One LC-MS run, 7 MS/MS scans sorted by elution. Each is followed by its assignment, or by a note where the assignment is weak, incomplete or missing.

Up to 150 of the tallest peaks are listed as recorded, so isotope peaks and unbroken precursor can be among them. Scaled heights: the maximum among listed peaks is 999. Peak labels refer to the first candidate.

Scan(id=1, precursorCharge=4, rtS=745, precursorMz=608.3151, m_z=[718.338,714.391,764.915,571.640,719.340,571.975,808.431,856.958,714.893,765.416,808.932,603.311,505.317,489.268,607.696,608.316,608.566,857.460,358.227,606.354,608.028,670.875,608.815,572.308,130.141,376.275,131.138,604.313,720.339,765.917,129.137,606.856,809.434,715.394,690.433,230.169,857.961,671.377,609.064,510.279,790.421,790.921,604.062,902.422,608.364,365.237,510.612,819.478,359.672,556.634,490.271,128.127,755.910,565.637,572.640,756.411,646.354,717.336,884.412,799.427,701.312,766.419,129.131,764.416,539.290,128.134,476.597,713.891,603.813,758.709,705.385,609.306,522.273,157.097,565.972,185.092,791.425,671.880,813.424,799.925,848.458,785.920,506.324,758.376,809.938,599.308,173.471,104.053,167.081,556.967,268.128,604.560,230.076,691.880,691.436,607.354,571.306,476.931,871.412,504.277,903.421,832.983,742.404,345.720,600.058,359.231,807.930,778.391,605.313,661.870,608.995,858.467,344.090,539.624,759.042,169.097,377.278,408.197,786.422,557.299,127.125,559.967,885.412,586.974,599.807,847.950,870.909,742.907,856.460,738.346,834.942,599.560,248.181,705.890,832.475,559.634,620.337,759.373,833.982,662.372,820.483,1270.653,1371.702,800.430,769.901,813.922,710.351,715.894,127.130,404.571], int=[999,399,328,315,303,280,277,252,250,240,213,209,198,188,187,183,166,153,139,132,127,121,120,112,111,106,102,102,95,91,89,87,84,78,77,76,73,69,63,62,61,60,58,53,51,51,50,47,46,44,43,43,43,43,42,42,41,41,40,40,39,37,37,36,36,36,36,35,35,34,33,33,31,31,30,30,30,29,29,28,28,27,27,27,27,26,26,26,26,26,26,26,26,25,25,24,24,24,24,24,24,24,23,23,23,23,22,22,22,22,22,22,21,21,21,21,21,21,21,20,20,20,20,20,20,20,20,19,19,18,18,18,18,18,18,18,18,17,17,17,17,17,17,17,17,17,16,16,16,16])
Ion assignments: [(718.338, "b5"), (714.391, "y7++"), (764.915, "y8++"), (571.640, "y10+++"), (719.340, "b5 iso1"), (571.975, "y10+++ iso1"), (808.431, "y9++"), (856.958, "y10++"), (714.893, "y7++ iso1"), (765.416, "y8++ iso1"), (808.932, "y9++ iso1"), (603.311, "b4"), (505.317, "y2"), (489.268, "b3"), (608.316, "precursor++++"), (608.566, "precursor++++ iso1"), (857.460, "y10++ iso1"), (358.227, "b2"), (606.354, "y5++"), (670.875, "y6++"), (608.815, "precursor++++ iso2"), (572.308, "y10+++ iso2"), (130.141, "reporter ion"), (376.275, "y1"), (131.138, "reporter ion"), (604.313, "precursor-NH3++++ iso1"), (720.339, "b5 iso2"), (765.917, "y8++ iso2"), (129.137, "reporter ion"), (606.856, "y5++ iso1"), (809.434, "y9++ iso2"), (715.394, "y7++ iso2"), (230.169, "intact tag"), (857.961, "y10++ iso2"), (671.377, "y6++ iso1"), (609.064, "precursor++++ iso3"), (510.279, "y8+++"), (604.062, "precursor-NH3++++"), (902.422, "b7"), (510.612, "y8+++ iso1"), (490.271, "b3 iso1"), (128.127, "reporter ion"), (755.910, "y8-H2O++"), (572.640, "y10+++ iso3"), (756.411, "y8-H2O++ iso1"), (884.412, "b7-H2O"), (799.427, "y9-H2O++"), (701.312, "b5-NH3"), (766.419, "y8++ iso3"), (129.131, "reporter ion"), (539.290, "y9+++"), (128.134, "reporter ion"), (476.597, "y7+++"), (705.385, "y7-H2O++"), (157.097, "PS-CO internal"), (185.092, "PS internal"), (671.880, "y6++ iso2"), (799.925, "y9-H2O++ iso1"), (848.458, "y10-H2O++ iso1"), (506.324, "y2 iso1"), (809.938, "y9++ iso3"), (104.053, "M immonium"), (167.081, "PS-H2O internal"), (604.560, "precursor-NH3++++ iso2"), (230.076, "ND internal"), (607.354, "y5++ iso2"), (476.931, "y7+++ iso1"), (903.421, "b7 iso1"), (359.231, "b2 iso1"), (661.870, "y6-H2O++"), (858.467, "y10++ iso3"), (539.624, "y9+++ iso1"), (377.278, "y1 iso1"), (127.125, "reporter ion"), (885.412, "b7-H2O iso1"), (847.950, "y10-H2O++"), (705.890, "y7-H2O++ iso1"), (662.372, "y6-H2O++ iso1"), (800.430, "y9-H2O++ iso2"), (715.894, "y7++ iso3"), (127.130, "reporter ion"), (404.571, "y5+++")]
Proposed peptides: {"[TMT6plex]-GAMNDPSTSEYE[Carbamidomethyl]K[TMT6plex]EK[TMT6plex]": "65%"}

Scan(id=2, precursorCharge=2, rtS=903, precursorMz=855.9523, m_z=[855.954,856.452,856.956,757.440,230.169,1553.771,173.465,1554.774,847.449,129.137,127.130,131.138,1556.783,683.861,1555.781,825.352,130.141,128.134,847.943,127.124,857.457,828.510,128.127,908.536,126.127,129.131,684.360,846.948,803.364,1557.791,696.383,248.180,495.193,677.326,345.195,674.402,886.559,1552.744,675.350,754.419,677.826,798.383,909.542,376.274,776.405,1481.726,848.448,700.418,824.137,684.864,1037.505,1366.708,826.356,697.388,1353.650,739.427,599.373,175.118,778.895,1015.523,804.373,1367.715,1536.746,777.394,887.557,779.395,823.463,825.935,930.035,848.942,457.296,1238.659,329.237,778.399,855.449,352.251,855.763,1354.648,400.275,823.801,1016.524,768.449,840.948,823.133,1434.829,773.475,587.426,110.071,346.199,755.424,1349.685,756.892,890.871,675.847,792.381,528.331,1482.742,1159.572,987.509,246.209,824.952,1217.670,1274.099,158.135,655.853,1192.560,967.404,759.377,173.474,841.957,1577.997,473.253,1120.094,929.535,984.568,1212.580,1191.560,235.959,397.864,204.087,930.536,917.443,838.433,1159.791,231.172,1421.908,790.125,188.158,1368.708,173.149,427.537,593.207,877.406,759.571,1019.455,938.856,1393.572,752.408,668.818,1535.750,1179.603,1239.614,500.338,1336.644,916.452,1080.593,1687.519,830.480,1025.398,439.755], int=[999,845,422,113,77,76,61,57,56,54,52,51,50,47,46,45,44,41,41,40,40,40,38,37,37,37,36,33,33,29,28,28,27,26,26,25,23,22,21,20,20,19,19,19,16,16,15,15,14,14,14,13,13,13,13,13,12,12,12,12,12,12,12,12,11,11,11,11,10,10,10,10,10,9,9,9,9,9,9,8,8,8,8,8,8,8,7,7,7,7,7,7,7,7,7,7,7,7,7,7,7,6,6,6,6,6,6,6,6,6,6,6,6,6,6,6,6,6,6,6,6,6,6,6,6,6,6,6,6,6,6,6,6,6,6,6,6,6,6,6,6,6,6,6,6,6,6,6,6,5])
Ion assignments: [(855.954, "precursor++"), (856.452, "precursor++ iso1"), (856.956, "precursor++ iso2"), (230.169, "intact tag"), (847.449, "precursor-NH3++"), (129.137, "reporter ion"), (127.130, "reporter ion"), (131.138, "reporter ion"), (683.861, "y10++"), (825.352, "b5"), (130.141, "reporter ion"), (128.134, "reporter ion"), (847.943, "precursor-NH3++ iso1"), (127.124, "reporter ion"), (857.457, "precursor++ iso3"), (128.127, "reporter ion"), (126.127, "reporter ion"), (129.131, "reporter ion"), (684.360, "y10++ iso1"), (846.948, "precursor-H2O++"), (345.195, "b1"), (674.402, "y4"), (886.559, "y6"), (675.350, "y10-NH3++"), (376.274, "y1"), (848.448, "precursor-NH3++ iso2"), (684.864, "y10++ iso2"), (1037.505, "b7"), (1366.708, "y10"), (826.356, "b5 iso1"), (1367.715, "y10 iso1"), (887.557, "y6 iso1"), (848.942, "precursor-NH3++ iso3"), (1238.659, "y9"), (773.475, "y5"), (346.199, "b1 iso1"), (1349.685, "y10-NH3"), (675.847, "y10-NH3++ iso1"), (473.253, "b2"), (231.172, "intact tag iso1"), (1368.708, "y10 iso2")]
Proposed peptides: {"[TMT6plex]-DQSQDLVPSNK[TMT6plex] with a sodium ion in place of a proton (+21.982 Da) (unlocalised)": "90%"}

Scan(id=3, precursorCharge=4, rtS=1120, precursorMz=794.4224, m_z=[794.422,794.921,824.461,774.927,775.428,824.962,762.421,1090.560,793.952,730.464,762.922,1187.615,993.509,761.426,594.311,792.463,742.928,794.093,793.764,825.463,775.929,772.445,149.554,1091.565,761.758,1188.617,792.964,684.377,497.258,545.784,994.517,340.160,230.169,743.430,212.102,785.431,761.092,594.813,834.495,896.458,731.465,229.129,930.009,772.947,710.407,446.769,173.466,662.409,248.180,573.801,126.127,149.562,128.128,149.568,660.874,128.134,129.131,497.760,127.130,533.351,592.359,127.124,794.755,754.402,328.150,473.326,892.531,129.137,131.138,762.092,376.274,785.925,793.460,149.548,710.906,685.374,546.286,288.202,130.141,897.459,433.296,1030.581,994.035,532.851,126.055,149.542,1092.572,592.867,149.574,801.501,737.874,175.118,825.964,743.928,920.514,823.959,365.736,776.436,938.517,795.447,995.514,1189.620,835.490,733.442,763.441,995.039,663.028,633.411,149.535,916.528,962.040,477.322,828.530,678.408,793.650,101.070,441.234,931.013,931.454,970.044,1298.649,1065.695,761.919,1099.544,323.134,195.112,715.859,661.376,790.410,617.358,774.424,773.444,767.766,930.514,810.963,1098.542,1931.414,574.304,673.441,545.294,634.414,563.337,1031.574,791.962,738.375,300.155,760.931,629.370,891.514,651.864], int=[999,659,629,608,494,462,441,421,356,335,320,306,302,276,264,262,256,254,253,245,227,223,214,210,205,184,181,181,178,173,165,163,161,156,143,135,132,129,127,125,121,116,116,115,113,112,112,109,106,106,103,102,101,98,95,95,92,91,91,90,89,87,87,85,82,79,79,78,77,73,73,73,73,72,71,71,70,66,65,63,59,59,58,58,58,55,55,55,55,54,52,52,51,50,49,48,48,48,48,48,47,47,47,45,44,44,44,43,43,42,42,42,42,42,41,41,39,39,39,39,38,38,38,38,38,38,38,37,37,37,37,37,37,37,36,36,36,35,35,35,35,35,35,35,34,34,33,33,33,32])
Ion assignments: [(824.461, "b11++"), (774.927, "b10++"), (775.428, "b10++ iso1"), (824.962, "b11++ iso1"), (1090.560, "y10"), (1187.615, "y11"), (993.509, "y9"), (594.311, "y11++"), (825.463, "b11++ iso2"), (775.929, "b10++ iso2"), (1091.565, "y10 iso1"), (1188.617, "y11 iso1"), (684.377, "y6"), (497.258, "y9++"), (545.784, "y10++"), (994.517, "y9 iso1"), (340.160, "PNQ internal"), (230.169, "intact tag"), (594.813, "y11++ iso1"), (896.458, "y8"), (930.009, "b13++"), (710.407, "b9++"), (446.769, "b4++"), (126.127, "reporter ion"), (128.128, "reporter ion"), (660.874, "b8++"), (128.134, "reporter ion"), (129.131, "reporter ion"), (497.760, "y9++ iso1"), (127.130, "reporter ion"), (127.124, "reporter ion"), (892.531, "b4"), (129.137, "reporter ion"), (131.138, "reporter ion"), (710.906, "b9++ iso1"), (685.374, "y6 iso1"), (546.286, "y10++ iso1"), (288.202, "y2"), (130.141, "reporter ion"), (897.459, "y8 iso1"), (994.035, "b14++"), (1092.572, "y10 iso2"), (175.118, "y1"), (825.964, "b11++ iso3"), (776.436, "b10++ iso3"), (995.514, "y9 iso2"), (1189.620, "y11 iso2"), (828.530, "b4-CH4SO"), (101.070, "Q immonium"), (931.013, "b13++ iso2"), (1298.649, "y12-NH3"), (661.376, "b8++ iso1"), (617.358, "b7++"), (930.514, "b13++ iso1"), (651.864, "b8-H2O++")]
Proposed peptides: {"[TMT6plex]-M[Oxidation]SAK[TMT6plex]PPFSVEVPNQPPPPDGHTTIR picked at isotope +1": "85%"}

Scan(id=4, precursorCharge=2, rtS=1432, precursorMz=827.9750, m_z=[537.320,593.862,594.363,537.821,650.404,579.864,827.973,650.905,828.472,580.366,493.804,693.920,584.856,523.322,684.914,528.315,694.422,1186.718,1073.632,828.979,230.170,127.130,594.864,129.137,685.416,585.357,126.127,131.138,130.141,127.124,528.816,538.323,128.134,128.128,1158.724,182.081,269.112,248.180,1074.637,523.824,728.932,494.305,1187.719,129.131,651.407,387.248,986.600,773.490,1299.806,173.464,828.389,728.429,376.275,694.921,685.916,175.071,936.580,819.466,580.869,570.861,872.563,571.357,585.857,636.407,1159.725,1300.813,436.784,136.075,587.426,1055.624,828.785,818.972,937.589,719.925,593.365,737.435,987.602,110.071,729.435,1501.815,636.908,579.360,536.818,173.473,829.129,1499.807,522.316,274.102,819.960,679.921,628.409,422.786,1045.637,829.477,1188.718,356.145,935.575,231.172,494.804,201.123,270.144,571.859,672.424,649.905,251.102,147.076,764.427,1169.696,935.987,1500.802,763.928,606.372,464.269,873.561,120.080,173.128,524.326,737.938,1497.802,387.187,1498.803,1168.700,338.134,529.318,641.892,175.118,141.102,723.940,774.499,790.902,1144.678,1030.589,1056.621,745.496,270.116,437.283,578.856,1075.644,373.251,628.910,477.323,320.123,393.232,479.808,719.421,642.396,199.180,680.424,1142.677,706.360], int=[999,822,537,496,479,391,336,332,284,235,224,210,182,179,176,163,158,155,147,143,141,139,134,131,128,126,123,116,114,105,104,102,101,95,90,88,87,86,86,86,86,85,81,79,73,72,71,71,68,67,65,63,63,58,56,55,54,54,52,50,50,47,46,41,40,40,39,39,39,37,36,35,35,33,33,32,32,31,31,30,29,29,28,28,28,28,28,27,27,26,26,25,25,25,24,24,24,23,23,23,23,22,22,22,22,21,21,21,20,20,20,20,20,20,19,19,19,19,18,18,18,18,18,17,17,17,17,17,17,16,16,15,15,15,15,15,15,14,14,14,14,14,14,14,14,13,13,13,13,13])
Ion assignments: [(537.320, "b6++"), (593.862, "b7++"), (594.363, "b7++ iso1"), (537.821, "b6++ iso1"), (650.404, "b8++"), (827.973, "precursor++"), (650.905, "b8++ iso1"), (828.472, "precursor++ iso1"), (493.804, "b5++"), (693.920, "b9++"), (584.856, "b7-H2O++"), (684.914, "b9-H2O++"), (528.315, "b6-H2O++"), (694.422, "b9++ iso1"), (1186.718, "b7"), (1073.632, "b6"), (828.979, "precursor++ iso2"), (230.170, "intact tag"), (127.130, "reporter ion"), (594.864, "b7++ iso2"), (129.137, "reporter ion"), (685.416, "b9-H2O++ iso1"), (585.357, "b7-H2O++ iso1"), (126.127, "reporter ion"), (131.138, "reporter ion"), (130.141, "reporter ion"), (127.124, "reporter ion"), (528.816, "b6-H2O++ iso1"), (538.323, "b6++ iso2"), (128.134, "reporter ion"), (128.128, "reporter ion"), (1158.724, "a7"), (182.081, "y1"), (269.112, "y2"), (1074.637, "b6 iso1"), (728.932, "b10-H2O++ iso1"), (494.305, "b5++ iso1"), (1187.719, "b7 iso1"), (129.131, "reporter ion"), (651.407, "b8++ iso2"), (986.600, "b5"), (773.490, "b3"), (1299.806, "b8"), (728.429, "b10-H2O++"), (694.921, "b9++ iso2"), (685.916, "b9-H2O++ iso2"), (175.071, "SS internal"), (819.466, "precursor-NH3++"), (872.563, "b4"), (585.857, "b7-H2O++ iso2"), (1159.725, "a7 iso1"), (1300.813, "b8 iso1"), (136.075, "Y immonium"), (587.426, "b1"), (1055.624, "b6-H2O"), (818.972, "precursor-H2O++"), (737.435, "b10++"), (987.602, "b5 iso1"), (729.435, "b10-H2O++ iso2"), (819.960, "precursor-NH3++ iso1"), (1045.637, "a6"), (829.477, "precursor++ iso3"), (1188.718, "b7 iso2"), (356.145, "y3"), (231.172, "intact tag iso1"), (494.804, "b5++ iso2"), (201.123, "SI internal"), (251.102, "y2-H2O"), (147.076, "SS-CO internal"), (1169.696, "b7-NH3"), (873.561, "b4 iso1"), (173.128, "SI-CO internal"), (737.938, "b10++ iso1"), (1168.700, "b7-H2O"), (338.134, "y3-H2O"), (529.318, "b6-H2O++ iso2"), (641.892, "b8-NH3++"), (774.499, "b3 iso1"), (1056.621, "b6-H2O iso1"), (745.496, "a3"), (270.116, "y2 iso1"), (1075.644, "b6 iso2"), (642.396, "b8-NH3++ iso1")]
Proposed peptides: {"[TMT6plex]-K[TMT6plex]GEVNSIISSY": "99%"}

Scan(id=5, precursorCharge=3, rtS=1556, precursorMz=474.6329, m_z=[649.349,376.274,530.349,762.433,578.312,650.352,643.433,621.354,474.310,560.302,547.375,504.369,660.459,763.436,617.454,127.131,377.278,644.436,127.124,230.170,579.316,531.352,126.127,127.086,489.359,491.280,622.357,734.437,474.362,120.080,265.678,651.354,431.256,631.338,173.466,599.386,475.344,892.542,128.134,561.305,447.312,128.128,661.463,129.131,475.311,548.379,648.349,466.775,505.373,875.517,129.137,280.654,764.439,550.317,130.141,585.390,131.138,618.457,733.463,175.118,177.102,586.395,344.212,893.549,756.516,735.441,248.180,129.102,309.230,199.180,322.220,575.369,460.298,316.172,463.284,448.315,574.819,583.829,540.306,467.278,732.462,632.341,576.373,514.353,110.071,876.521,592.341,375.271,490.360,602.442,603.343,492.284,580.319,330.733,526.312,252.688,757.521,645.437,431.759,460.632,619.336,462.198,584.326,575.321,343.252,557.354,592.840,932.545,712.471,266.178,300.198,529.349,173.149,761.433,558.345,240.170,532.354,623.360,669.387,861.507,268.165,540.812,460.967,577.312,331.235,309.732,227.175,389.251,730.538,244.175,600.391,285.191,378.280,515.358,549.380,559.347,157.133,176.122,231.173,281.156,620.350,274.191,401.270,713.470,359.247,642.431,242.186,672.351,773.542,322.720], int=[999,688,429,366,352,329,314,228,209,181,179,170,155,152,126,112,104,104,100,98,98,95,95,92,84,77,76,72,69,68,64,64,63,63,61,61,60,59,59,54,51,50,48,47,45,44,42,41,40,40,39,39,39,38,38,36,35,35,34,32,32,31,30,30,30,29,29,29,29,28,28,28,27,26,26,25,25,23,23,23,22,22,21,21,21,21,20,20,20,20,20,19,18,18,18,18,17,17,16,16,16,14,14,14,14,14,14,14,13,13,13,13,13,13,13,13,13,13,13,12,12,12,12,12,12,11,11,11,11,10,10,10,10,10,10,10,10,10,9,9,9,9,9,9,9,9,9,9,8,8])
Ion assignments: [(649.349, "b4"), (376.274, "y1"), (530.349, "y3-NH3 iso1"), (762.433, "b5"), (578.312, "b3"), (650.352, "b4 iso1"), (643.433, "y4-NH3 iso1"), (621.354, "a4"), (560.302, "b3-H2O"), (763.436, "b5 iso1"), (127.131, "reporter ion"), (377.278, "y1 iso1"), (644.436, "y4-NH3 iso2"), (127.124, "reporter ion"), (230.170, "intact tag"), (579.316, "b3 iso1"), (531.352, "y3-NH3 iso2"), (126.127, "reporter ion"), (489.359, "y2"), (491.280, "b2"), (622.357, "a4 iso1"), (734.437, "a5"), (120.080, "F immonium"), (651.354, "b4 iso2"), (631.338, "b4-H2O"), (128.134, "reporter ion"), (561.305, "b3-H2O iso1"), (128.128, "reporter ion"), (129.131, "reporter ion"), (875.517, "b6"), (129.137, "reporter ion"), (764.439, "b5 iso2"), (550.317, "a3"), (130.141, "reporter ion"), (131.138, "reporter ion"), (344.212, "b1"), (735.441, "a5 iso1"), (199.180, "LL-CO internal"), (463.284, "a2"), (632.341, "b4-H2O iso1"), (876.521, "b6 iso1"), (490.360, "y2 iso1"), (492.284, "b2 iso1"), (580.319, "b3 iso2"), (645.437, "y4-NH3 iso3"), (932.545, "b7"), (529.349, "y3-NH3"), (532.354, "y3-NH3 iso3"), (623.360, "a4 iso2"), (227.175, "LL internal"), (378.280, "y1 iso2"), (231.173, "intact tag iso1"), (359.247, "y1-NH3"), (642.431, "y4-NH3")]
Proposed peptides: {"[TMT6plex]-NFSALLGIK[TMT6plex] picked at isotope +1": "40%", "[TMT6plex]-NFSLALGIK[TMT6plex] picked at isotope +1": "35%"}

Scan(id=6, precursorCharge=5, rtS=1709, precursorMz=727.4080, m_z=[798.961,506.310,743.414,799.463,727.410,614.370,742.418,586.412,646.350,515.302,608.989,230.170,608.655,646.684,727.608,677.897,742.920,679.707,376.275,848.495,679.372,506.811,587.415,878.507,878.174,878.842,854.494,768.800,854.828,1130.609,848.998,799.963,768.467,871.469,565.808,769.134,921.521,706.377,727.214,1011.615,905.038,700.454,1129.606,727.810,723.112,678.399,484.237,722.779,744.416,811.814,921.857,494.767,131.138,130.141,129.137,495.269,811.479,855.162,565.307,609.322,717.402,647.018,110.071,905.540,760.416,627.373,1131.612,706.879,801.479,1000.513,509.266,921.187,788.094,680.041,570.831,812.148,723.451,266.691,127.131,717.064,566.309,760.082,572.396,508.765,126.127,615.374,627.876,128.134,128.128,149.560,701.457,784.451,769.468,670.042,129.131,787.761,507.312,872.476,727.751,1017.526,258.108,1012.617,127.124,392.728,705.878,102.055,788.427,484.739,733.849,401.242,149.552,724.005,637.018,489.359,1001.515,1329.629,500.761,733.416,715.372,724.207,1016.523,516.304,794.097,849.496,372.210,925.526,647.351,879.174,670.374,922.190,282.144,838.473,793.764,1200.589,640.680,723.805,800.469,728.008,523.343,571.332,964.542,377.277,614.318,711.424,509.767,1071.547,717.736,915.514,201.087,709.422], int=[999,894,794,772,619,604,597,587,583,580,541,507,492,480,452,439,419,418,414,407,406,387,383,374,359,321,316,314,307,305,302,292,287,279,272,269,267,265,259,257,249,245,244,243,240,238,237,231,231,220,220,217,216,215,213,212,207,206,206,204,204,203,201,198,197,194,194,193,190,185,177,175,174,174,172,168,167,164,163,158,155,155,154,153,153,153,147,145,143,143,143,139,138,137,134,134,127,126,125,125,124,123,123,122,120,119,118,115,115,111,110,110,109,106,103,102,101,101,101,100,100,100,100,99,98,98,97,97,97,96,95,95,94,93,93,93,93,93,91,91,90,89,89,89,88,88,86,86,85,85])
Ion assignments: [(798.961, "y12++"), (506.310, "y7++"), (743.414, "b5"), (799.463, "y12++ iso1"), (614.370, "b4"), (742.418, "y11++"), (646.350, "b13+++"), (515.302, "b3"), (608.989, "b12+++ iso1"), (230.170, "intact tag"), (608.655, "b12+++"), (646.684, "b13+++ iso1"), (677.897, "y10++"), (742.920, "y11++ iso1"), (679.707, "b14+++ iso1"), (376.275, "y1"), (848.495, "y13++"), (679.372, "b14+++"), (506.811, "y7++ iso1"), (878.507, "y19+++ iso1"), (878.174, "y19+++"), (878.842, "y19+++ iso2"), (854.494, "y18+++"), (768.800, "y16+++ iso1"), (854.828, "y18+++ iso1"), (1130.609, "b16-H2O++"), (848.998, "y13++ iso1"), (799.963, "y12++ iso2"), (768.467, "y16+++"), (871.469, "b6"), (769.134, "y16+++ iso2"), (921.521, "y20+++ iso1"), (1011.615, "y7"), (905.038, "y14++"), (723.112, "y15+++ iso1"), (678.399, "y10++ iso1"), (722.779, "y15+++"), (744.416, "b5 iso1"), (811.814, "y17+++ iso1"), (921.857, "y20+++ iso2"), (131.138, "reporter ion"), (130.141, "reporter ion"), (129.137, "reporter ion"), (811.479, "y17+++"), (855.162, "y18+++ iso2"), (609.322, "b12+++ iso2"), (717.402, "b15+++ iso1"), (647.018, "b13+++ iso2"), (110.071, "H immonium"), (905.540, "y14++ iso1"), (760.416, "b16+++ iso1"), (627.373, "y9++"), (801.479, "y5"), (1000.513, "b7"), (921.187, "y20+++"), (680.041, "b14+++ iso2"), (570.831, "y8++"), (812.148, "y17+++ iso2"), (723.451, "y15+++ iso2"), (266.691, "y2++"), (127.131, "reporter ion"), (717.064, "b15+++"), (760.082, "b16+++"), (126.127, "reporter ion"), (615.374, "b4 iso1"), (627.876, "y9++ iso1"), (128.134, "reporter ion"), (128.128, "reporter ion"), (784.451, "y5-NH3"), (769.468, "y16+++ iso3"), (129.131, "reporter ion"), (507.312, "y7++ iso2"), (872.476, "b6 iso1"), (258.108, "EQ internal"), (1012.617, "y7 iso1"), (127.124, "reporter ion"), (392.728, "y5-NH3++"), (102.055, "E immonium"), (733.849, "b11++"), (401.242, "y5++"), (724.005, "precursor-NH3^5 iso1"), (1001.515, "b7 iso1"), (1329.629, "b10"), (733.416, "y11-H2O++"), (724.207, "precursor-NH3^5 iso2"), (516.304, "b3 iso1"), (794.097, "b17+++ iso1"), (849.496, "y13++ iso2"), (647.351, "y24^5"), (879.174, "y19+++ iso3"), (922.190, "y20+++ iso3"), (793.764, "b17+++"), (1200.589, "b9"), (723.805, "precursor-NH3^5"), (800.469, "y12++ iso3"), (571.332, "y8++ iso1"), (377.277, "y1 iso1"), (1071.547, "b8"), (717.736, "b15+++ iso2"), (201.087, "EA internal")]
Proposed peptides: {"[TMT6plex]-IGDVEQEAEEHK[TMT6plex]LVLETLEPLPGDRK[TMT6plex] picked at isotope +1": "99%"}

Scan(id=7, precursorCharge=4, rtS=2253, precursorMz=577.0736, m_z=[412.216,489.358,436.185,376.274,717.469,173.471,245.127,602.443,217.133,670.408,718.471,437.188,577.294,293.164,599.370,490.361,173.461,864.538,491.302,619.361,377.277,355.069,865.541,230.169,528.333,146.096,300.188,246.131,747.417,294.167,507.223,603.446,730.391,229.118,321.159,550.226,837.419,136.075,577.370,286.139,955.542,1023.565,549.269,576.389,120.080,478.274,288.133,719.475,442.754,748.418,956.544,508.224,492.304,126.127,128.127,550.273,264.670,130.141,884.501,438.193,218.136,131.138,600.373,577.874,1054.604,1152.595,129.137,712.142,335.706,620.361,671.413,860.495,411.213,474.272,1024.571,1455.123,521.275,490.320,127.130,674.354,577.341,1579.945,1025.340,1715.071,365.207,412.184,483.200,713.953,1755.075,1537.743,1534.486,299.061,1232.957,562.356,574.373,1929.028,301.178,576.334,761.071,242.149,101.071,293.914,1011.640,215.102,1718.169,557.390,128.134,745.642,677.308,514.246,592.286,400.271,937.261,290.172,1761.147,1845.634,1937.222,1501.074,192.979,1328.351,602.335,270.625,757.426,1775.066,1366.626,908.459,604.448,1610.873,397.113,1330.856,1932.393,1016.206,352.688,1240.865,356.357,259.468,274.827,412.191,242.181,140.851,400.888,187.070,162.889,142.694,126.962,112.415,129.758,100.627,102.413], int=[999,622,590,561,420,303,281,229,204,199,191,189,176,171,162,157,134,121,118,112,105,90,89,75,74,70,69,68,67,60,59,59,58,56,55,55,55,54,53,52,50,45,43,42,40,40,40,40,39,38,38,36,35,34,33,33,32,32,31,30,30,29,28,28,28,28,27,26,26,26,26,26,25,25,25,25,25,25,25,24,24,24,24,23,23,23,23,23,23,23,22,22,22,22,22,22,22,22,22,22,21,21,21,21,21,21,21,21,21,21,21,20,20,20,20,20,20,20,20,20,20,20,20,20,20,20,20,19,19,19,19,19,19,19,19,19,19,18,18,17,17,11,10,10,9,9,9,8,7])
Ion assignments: [(376.274, "y1"), (670.408, "b5"), (599.370, "b4"), (491.302, "y2"), (619.361, "y3"), (377.277, "y1 iso1"), (230.169, "intact tag"), (528.333, "b3"), (747.417, "y4"), (730.391, "y4-NH3"), (136.075, "Y immonium"), (286.139, "AVD internal"), (955.542, "b8"), (1023.565, "y6"), (748.418, "y4 iso1"), (956.544, "b8 iso1"), (492.304, "y2 iso1"), (126.127, "reporter ion"), (128.127, "reporter ion"), (130.141, "reporter ion"), (884.501, "b7"), (131.138, "reporter ion"), (600.373, "b4 iso1"), (1054.604, "b9"), (1152.595, "y7"), (129.137, "reporter ion"), (620.361, "y3 iso1"), (671.413, "b5 iso1"), (860.495, "y5"), (474.272, "y2-NH3"), (1024.571, "y6 iso1"), (127.130, "reporter ion"), (242.149, "AAV internal"), (101.071, "Q immonium"), (128.134, "reporter ion"), (400.271, "b2"), (602.335, "y3-NH3")]
Proposed peptides: {"[TMT6plex]-GIQAAVDAVVEYLQQN[Deamidated]K[TMT6plex]": "99%"}

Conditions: Sample origin: Thermochaetoides thermophila. The sample: strain: CGMCC 3.17990; material: mycelium; medium: CCM medium; time: 3 days growth; temperature: 30, 50 and 55 °C mixed in one TMT set; fraction: 10. Enzyme: trypsin. Instrument = Q Exactive Plus; fragmentation = HCD.